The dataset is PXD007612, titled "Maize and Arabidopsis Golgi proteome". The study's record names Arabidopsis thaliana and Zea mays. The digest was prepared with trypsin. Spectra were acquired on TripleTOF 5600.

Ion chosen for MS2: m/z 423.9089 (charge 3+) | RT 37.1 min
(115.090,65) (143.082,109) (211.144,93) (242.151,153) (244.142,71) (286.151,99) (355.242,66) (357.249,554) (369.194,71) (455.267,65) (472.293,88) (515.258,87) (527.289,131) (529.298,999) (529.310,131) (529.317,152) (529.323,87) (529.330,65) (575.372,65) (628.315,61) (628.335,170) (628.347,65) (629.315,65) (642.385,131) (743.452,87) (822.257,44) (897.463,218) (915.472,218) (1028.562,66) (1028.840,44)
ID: AAVIGDTIGDPLK (0.99)
Modifications: none; Error: +5.7 ppm; Matched intensity: 74%; Cleavages seen: 8 of 12; Precursor neutral mass: 1268.705 Da
Fragment matches: [(529.298, "y5+"), (357.249, "y3+"), (897.463, "y9-H2O+"), (915.472, "y9+"), (628.335, "b7+"), (242.151, "b3+"), (527.289, "b6+"), (642.385, "y6+"), (143.082, "b2+"), (211.144, "int. PL"), (472.293, "y4+"), (743.452, "y7+"), (355.242, "b4+"), (1028.562, "y10+"), (115.090, "a2+"), (455.267, "y4-NH3+")]